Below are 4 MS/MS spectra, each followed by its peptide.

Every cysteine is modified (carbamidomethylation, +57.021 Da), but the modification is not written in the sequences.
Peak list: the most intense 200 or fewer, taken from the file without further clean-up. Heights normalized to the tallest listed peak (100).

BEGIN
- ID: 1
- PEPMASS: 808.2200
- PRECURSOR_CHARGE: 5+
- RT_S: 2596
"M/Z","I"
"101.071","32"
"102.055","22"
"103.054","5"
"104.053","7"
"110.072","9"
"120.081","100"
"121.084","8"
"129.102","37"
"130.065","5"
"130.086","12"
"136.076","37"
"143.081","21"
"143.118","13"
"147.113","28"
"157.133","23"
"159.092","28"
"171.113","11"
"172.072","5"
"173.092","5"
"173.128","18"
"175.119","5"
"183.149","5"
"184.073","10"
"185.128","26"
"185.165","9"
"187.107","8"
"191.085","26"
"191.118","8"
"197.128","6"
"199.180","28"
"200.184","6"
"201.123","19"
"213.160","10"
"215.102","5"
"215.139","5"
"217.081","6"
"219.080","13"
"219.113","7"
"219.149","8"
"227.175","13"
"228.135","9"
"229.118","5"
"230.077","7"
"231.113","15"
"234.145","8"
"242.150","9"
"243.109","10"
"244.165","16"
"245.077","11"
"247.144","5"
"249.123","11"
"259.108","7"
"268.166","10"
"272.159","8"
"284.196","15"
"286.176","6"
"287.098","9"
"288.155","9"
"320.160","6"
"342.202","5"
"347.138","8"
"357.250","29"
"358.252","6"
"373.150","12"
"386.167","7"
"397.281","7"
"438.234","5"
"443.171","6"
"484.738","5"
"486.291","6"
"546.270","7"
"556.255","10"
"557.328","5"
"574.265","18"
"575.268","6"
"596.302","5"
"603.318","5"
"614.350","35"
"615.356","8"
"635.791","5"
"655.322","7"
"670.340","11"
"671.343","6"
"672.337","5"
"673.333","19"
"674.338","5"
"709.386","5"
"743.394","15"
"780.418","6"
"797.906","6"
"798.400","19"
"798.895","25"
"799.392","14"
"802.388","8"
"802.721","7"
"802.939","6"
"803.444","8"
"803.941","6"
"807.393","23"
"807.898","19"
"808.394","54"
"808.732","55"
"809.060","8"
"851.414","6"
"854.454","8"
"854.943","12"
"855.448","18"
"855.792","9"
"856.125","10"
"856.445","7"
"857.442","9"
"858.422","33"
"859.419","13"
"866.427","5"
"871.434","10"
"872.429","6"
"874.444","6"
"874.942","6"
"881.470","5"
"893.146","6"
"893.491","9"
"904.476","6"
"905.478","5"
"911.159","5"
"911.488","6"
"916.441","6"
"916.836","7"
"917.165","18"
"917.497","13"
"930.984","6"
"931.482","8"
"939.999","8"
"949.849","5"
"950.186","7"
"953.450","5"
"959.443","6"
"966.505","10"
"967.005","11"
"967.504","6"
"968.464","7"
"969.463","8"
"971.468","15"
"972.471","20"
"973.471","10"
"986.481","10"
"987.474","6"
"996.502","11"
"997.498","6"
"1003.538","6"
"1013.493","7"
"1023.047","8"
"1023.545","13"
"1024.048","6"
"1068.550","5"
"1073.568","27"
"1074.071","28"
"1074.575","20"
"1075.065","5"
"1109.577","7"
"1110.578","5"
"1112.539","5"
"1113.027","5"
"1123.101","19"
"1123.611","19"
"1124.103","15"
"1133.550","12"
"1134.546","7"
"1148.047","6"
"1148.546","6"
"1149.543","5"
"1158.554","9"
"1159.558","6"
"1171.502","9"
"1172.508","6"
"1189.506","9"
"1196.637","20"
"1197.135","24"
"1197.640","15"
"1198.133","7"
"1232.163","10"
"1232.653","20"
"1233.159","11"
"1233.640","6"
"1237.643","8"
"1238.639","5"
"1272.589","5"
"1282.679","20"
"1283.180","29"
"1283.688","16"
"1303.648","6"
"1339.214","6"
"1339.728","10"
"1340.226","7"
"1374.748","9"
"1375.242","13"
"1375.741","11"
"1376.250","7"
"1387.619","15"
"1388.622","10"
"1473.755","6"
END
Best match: SMQGGLVGNDETVALTAFVTIALHHGLAVFQDEGAEPLK with an M+1 precursor
Est. probability: 90%
PTMs: none
Formula: C179H283N47O57S
Order taken from the database: S1-M2, G4-L6, G8-T12, G26-L27, A28-V29, P37-L38
Peak annotations:
- 147.113: y1
- 357.250: y3
- 486.291: y4
- 557.328: y5
- 614.350: y6
- 743.394: y7
- 858.422: y8
- 986.481: y9
- 1133.550: y10
- 1303.648: y12
- 1473.755: y14
- 874.444: y16 2+
- 930.984: y17 2+
- 966.505: y18 2+
- 1023.047: y19 2+
- 1073.568: y20 2+
- 1123.101: y21 2+
- 1196.637: y22 2+
- 1232.163: y23 2+
- 1282.679: y24 2+
- 855.448: y24 3+
- 1339.214: y25 2+
- 893.146: y25 3+
- 1374.748: y26 2+
- 916.836: y26 3+
- 949.849: y27 3+
- 219.080: b2
- 347.138: b3
- 574.265: b6
- 673.333: b7
- 1189.506: b12
- 129.102: y1-H2O
- 130.086: y1-NH3
- 968.464: y9-H2O
- 969.463: y9-NH3
- 484.738: y9-H2O 2+
- 443.171: b5-H2O
- 556.255: b6-H2O
- 655.322: b7-H2O
- 1171.502: b12-H2O
- 191.085: a2
- 546.270: a6
- 143.118: internal GL-CO
- 157.133: internal AL-CO
- 171.113: internal GL
- 172.072: internal GN
- 173.092: internal TA
- 173.128: internal TV-CO
- 185.128: internal AL
- 185.165: internal LV-CO
- 191.118: internal AF-CO
- 197.128: internal LT-H2O
- 201.123: internal TV
- 213.160: internal LV
- 215.139: internal LT
- 217.081: internal DE-CO
- 219.113: internal AF
- 219.149: internal FV-CO
- 228.135: internal GGL
- 230.077: internal ND
- 242.150: internal GLA
- 243.109: internal QGG
- 245.077: internal DE
- 247.144: internal FV
- 268.166: internal ALT-H2O
- 272.159: internal TVA
- 284.196: internal VAL
- 286.176: internal ALT
- 287.098: internal GND
- 320.160: internal TAF
- 386.167: internal VGND
- 101.071: immonium Q
- 102.055: immonium E
- 104.053: immonium M
- 110.072: immonium H
- 120.081: immonium F
- 121.084: immonium F isotope
- 358.252: y3 isotope
- 575.268: b6 isotope
- 615.356: y6 isotope
- 674.338: b7 isotope
- 859.419: y8 isotope
- 874.942: y16 2+ isotope
- 917.165: y26 3+ isotope
- 917.497: y26 3+ 2nd isotope
- 931.482: y17 2+ isotope
- 950.186: y27 3+ isotope
- 967.005: y18 2+ isotope
- 967.504: y18 2+ 2nd isotope
- 1023.545: y19 2+ isotope
- 1024.048: y19 2+ 2nd isotope
- 1074.071: y20 2+ isotope
- 1074.575: y20 2+ 2nd isotope
- 1123.611: y21 2+ isotope
- 1124.103: y21 2+ 2nd isotope
- 1134.546: y10 isotope
- 1172.508: b12-H2O isotope
- 1197.135: y22 2+ isotope
- 1197.640: y22 2+ 2nd isotope
- 1198.133: y22 2+ 3rd isotope
- 1283.180: y24 2+ isotope
- 1283.688: y24 2+ 2nd isotope
- 1375.242: y26 2+ isotope
- 1375.741: y26 2+ 2nd isotope
- 1376.250: y26 2+ 3rd isotope

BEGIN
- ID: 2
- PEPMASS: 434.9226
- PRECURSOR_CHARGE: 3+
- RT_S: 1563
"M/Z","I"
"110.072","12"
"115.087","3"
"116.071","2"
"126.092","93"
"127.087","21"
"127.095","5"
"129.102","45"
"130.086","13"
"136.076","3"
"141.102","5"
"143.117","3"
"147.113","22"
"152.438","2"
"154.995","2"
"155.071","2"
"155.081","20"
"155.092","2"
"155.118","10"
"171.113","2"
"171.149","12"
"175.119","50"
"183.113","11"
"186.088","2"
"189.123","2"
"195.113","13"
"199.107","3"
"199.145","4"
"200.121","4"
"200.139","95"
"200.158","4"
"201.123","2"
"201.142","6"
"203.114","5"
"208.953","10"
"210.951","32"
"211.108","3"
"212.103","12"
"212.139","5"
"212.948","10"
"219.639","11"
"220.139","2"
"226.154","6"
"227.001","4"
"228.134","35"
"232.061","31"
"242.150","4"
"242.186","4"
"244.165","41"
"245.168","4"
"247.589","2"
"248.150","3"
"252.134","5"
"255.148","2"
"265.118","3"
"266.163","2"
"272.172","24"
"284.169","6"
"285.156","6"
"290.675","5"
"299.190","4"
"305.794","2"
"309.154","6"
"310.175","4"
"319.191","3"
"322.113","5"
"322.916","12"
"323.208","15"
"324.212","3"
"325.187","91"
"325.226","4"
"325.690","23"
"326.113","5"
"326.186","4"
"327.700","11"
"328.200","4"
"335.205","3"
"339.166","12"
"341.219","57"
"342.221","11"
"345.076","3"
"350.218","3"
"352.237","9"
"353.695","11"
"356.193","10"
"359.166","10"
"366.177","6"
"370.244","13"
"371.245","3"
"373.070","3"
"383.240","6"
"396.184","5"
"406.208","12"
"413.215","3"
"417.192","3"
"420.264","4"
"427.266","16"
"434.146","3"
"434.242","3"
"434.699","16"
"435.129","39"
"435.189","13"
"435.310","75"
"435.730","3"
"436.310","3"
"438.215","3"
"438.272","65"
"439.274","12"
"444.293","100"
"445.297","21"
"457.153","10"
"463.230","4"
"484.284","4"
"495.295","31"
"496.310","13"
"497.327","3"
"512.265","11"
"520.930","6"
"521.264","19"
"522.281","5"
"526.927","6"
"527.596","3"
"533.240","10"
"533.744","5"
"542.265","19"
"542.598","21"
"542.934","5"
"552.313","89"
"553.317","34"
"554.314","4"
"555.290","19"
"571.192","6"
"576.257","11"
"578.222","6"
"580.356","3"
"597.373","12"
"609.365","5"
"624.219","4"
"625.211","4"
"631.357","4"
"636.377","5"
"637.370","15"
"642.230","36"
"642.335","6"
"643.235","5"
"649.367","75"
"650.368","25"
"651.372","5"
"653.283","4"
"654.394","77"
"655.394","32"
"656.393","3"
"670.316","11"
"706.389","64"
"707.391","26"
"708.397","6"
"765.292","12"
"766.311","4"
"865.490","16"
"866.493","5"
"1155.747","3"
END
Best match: KLQGK[Acetyl]GPGGPPPK
Est. probability: 98%
PTMs: acetylation on K5
Formula: C59H99N17O16
Order taken from the database: K1-L2
Peak annotations:
- 147.113: y1
- 244.165: y2
- 341.219: y3
- 171.113: y3 2+
- 438.272: y4
- 219.639: y4 2+
- 495.295: y5
- 248.150: y5 2+
- 552.313: y6
- 649.367: y7
- 325.187: y7 2+
- 706.389: y8
- 353.695: y8 2+
- 242.186: b2
- 370.244: b3
- 427.266: b4
- 597.373: b5
- 299.190: b5 2+
- 654.394: b6
- 327.700: b6 2+
- 865.490: b9
- 129.102: y1-H2O
- 130.086: y1-NH3
- 226.154: y2-H2O
- 323.208: y3-H2O
- 352.237: b3-H2O
- 290.675: b5-NH3 2+
- 636.377: b6-H2O
- 637.370: b6-NH3
- 127.087: internal GP-CO
- 155.081: internal GP
- 186.088: internal QG
- 195.113: internal PP
- 200.139: internal GK[Acetyl]-CO
- 212.103: internal GPG
- 228.134: internal GK[Acetyl]
- 242.150: internal LQ
- 252.134: internal GPP
- 285.156: internal GK[Acetyl]G
- 309.154: internal PGGP
- 356.193: internal QGK[Acetyl]
- 406.208: internal PGGPP
- 413.215: internal QGK[Acetyl]G
- 126.092: immonium K(ac)-NH3
- 143.117: immonium K(ac)
- 127.095: immonium K(ac)-NH3 isotope
- 201.142: internal GK[Acetyl]-CO isotope
- 220.139: y4 2+ isotope
- 245.168: y2 isotope
- 324.212: y3-H2O isotope
- 325.690: y7 2+ isotope
- 328.200: b6 2+ isotope
- 342.221: y3 isotope
- 371.245: b3 isotope
- 439.274: y4 isotope
- 553.317: y6 isotope
- 650.368: y7 isotope
- 651.372: y7 2nd isotope
- 655.394: b6 isotope
- 656.393: b6 2nd isotope
- 707.391: y8 isotope
- 708.397: y8 2nd isotope
- 866.493: b9 isotope

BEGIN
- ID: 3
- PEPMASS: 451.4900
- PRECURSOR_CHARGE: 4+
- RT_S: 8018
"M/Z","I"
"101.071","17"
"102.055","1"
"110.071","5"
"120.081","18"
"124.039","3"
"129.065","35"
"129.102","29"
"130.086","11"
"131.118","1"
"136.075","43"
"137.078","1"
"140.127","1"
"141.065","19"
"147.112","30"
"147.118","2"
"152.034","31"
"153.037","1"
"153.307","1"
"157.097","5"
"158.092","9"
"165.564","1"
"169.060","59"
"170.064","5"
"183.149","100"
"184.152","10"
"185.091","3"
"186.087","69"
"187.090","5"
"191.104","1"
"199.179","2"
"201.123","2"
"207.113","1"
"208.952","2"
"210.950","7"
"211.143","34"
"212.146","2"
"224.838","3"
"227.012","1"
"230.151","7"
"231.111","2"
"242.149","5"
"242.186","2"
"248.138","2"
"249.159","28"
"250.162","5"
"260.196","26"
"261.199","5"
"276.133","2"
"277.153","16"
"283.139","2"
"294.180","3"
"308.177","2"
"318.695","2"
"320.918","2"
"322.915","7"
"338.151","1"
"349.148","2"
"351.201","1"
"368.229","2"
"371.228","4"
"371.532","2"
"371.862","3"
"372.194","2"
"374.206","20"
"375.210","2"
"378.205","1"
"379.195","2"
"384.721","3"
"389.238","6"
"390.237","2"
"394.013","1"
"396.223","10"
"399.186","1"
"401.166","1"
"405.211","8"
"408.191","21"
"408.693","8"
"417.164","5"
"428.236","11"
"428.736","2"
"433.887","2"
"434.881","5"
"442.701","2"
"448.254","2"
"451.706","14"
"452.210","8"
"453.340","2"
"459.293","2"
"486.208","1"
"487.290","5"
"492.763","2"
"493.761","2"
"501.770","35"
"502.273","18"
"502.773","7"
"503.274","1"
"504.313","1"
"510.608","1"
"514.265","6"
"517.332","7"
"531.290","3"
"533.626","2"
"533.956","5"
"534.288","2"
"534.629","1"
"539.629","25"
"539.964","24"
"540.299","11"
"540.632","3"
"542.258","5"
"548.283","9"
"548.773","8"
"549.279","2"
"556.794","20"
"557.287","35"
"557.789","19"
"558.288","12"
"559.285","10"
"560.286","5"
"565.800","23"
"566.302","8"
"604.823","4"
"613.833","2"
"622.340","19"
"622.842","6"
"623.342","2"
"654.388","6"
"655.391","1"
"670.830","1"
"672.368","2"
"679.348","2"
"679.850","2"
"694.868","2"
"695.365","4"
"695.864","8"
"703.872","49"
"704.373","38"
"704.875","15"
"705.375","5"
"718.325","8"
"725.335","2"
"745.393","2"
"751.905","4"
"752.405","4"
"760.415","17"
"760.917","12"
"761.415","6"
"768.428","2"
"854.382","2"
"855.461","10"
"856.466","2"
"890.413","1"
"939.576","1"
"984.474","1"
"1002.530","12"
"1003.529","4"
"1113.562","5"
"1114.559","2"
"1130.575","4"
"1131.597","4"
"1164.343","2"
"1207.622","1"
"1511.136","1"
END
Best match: GQPIYIQFSNHKELK with an M+1 precursor
Est. probability: 90%
PTMs: none
Formula: C83H128N22O23
Order taken from the database: G1-Q2
Peak annotations:
- 147.112: y1
- 260.196: y2
- 389.238: y3
- 517.332: y4
- 654.388: y5
- 768.428: y6
- 384.721: y6 2+
- 855.461: y7
- 428.236: y7 2+
- 1002.530: y8
- 501.770: y8 2+
- 565.800: y9 2+
- 622.340: y10 2+
- 703.872: y11 2+
- 760.415: y12 2+
- 539.629: y13 3+
- 186.087: b2
- 283.139: b3
- 396.223: b4
- 672.368: b6
- 129.102: y1-H2O
- 130.086: y1-NH3
- 242.186: y2-H2O
- 371.228: y3-H2O
- 318.695: y5-H2O 2+
- 492.763: y8-H2O 2+
- 1113.562: y9-NH3
- 556.794: y9-H2O 2+
- 557.287: y9-NH3 2+
- 613.833: y10-NH3 2+
- 694.868: y11-H2O 2+
- 695.365: y11-NH3 2+
- 751.905: y12-NH3 2+
- 169.060: b2-NH3
- 379.195: b4-NH3
- 542.258: b5-NH3
- 158.092: a2
- 368.229: a4
- 183.149: internal PI-CO
- 211.143: internal PI
- 242.149: internal IQ
- 248.138: internal QF-CO
- 249.159: internal IY-CO
- 276.133: internal QF
- 277.153: internal IY
- 349.148: internal FSN
- 374.206: internal PIY
- 390.237: internal IYI
- 405.211: internal YIQ
- 486.208: internal FSNH
- 487.290: internal PIYI
- 101.071: immonium Q
- 102.055: immonium E
- 110.071: immonium H
- 120.081: immonium F
- 136.075: immonium Y
- 137.078: immonium Y isotope
- 170.064: b2-NH3 isotope
- 184.152: internal PI-CO isotope
- 187.090: b2 isotope
- 212.146: internal PI isotope
- 250.162: internal IY-CO isotope
- 261.199: y2 isotope
- 375.210: internal PIY isotope
- 428.736: y7 2+ isotope
- 502.273: y8 2+ isotope
- 502.773: y8 2+ 2nd isotope
- 503.274: y8 2+ 3rd isotope
- 539.964: y13 3+ isotope
- 540.299: y13 3+ 2nd isotope
- 540.632: y13 3+ 3rd isotope
- 557.789: y9-NH3 2+ isotope
- 558.288: y9-NH3 2+ 2nd isotope
- 566.302: y9 2+ isotope
- 622.842: y10 2+ isotope
- 623.342: y10 2+ 2nd isotope
- 655.391: y5 isotope
- 695.864: y11-NH3 2+ isotope
- 704.373: y11 2+ isotope
- 704.875: y11 2+ 2nd isotope
- 705.375: y11 2+ 3rd isotope
- 752.405: y12-NH3 2+ isotope
- 760.917: y12 2+ isotope
- 761.415: y12 2+ 2nd isotope
- 856.466: y7 isotope
- 1003.529: y8 isotope
- 1114.559: y9-NH3 isotope

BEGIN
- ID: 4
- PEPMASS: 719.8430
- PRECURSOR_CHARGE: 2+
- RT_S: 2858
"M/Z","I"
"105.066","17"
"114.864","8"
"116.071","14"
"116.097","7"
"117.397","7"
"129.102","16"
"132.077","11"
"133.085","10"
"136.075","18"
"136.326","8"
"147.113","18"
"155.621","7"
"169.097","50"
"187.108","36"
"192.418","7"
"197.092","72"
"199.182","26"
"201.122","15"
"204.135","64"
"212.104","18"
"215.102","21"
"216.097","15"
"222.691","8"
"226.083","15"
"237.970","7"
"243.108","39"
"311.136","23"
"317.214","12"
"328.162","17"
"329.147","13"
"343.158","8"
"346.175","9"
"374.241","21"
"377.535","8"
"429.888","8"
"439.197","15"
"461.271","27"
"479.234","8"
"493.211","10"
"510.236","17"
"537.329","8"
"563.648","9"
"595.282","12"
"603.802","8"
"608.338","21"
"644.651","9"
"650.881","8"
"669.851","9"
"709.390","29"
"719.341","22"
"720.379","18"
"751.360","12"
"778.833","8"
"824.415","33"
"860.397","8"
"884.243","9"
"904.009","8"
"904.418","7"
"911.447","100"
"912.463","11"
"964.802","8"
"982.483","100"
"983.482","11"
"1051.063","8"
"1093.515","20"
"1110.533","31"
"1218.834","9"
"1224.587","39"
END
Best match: [Acetyl]-TANQASDTFSGIGK
Est. probability: 99%
PTMs: acetylation on the N-terminus
Formula: C60H95N17O24
Order taken from the database: T1-A2
Peak annotations:
- 147.113: y1
- 204.135: y2
- 317.214: y3
- 374.241: y4
- 461.271: y5
- 608.338: y6
- 709.390: y7
- 824.415: y8
- 911.447: y9
- 982.483: y10
- 1110.533: y11
- 1224.587: y12
- 215.102: b2
- 329.147: b3
- 129.102: y1-H2O
- 1093.515: y11-NH3
- 603.802: y12-H2O 2+
- 197.092: b2-H2O
- 311.136: b3-H2O
- 439.197: b4-H2O
- 510.236: b5-H2O
- 116.071: a1
- 187.108: a2
- 243.108: internal NQ
- 983.482: y10 isotope

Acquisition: This one is from Homo sapiens. Cleaved with trypsin. Note that fragmentation was by HCD.